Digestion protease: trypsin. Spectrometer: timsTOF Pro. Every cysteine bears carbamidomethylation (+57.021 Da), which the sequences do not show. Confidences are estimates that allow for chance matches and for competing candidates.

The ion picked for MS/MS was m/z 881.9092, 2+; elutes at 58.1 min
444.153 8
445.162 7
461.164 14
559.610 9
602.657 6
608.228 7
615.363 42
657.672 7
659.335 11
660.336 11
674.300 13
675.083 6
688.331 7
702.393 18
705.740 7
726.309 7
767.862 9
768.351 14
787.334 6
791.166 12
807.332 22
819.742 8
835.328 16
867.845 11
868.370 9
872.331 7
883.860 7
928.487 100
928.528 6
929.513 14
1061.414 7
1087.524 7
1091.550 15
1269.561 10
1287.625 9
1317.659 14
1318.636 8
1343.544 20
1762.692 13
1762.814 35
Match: VECGPEYPESPPFVR (prob. 0.90)
Modified residues: only the fixed ones
Monoisotopic mass: 1761.8032 Da
Precursor error: +0.4 ppm
Share of listed intensity explained: 53%
Bond coverage: 6 of 14
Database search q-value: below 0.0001
Source protein: Ubiquitin-conjugating enzyme E2 variant 1 (LOC116043616, A0A8C9ZHT0)
Order taken from the database: V1-E2, C3-G4, P5-E6, P8-E9, P11-R15
Ions assigned: y5 at 615.363; y6 at 702.393; y8 at 928.487; y9 at 1091.550; y11 at 1317.659; y11²⁺ at 659.335; y13²⁺ at 767.862; b7 at 835.328; b9 at 1061.414; a7 at 807.332; parent at 1762.814; internal ECGP at 444.153